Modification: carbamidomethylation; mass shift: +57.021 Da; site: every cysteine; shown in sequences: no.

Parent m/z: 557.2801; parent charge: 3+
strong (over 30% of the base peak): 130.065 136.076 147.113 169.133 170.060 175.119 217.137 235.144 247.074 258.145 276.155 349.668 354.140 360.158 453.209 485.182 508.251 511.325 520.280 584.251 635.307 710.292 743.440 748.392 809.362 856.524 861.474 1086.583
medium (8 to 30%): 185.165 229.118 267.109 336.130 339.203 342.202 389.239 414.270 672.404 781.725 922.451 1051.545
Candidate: VSEHMPQIIDMIEK (0.99)
Calculated mass: 1668.8215 Da
Error: -1.8 ppm
Backbone bonds with an ion: 9 of 13
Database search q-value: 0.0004
Protein: cysteine--tRNA ligase (KK1_009412, A0A151TT72)
Peak labels: 584.251: b_5; 635.307: y_5; 354.140: int. SEH; 748.392: y_6; 258.145: y_2-18; 485.182: int. SEHM; 809.362: b_7; 276.155: y_2; 360.158: int. IDM; 1086.583: y_9; 453.209: b_4; 520.280: y_4; 147.113: y_1; 861.474: y_7; 922.451: b_8; 342.202: int. IID; 389.239: y_3; 336.130: int. SEH-18; 339.203: int. PQI

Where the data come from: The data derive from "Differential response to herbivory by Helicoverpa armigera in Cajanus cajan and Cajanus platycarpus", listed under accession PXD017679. Derived from Cajanus cajan. Sample conditions: material: leaf. The digestion used trypsin. Instrument: Q Exactive HF.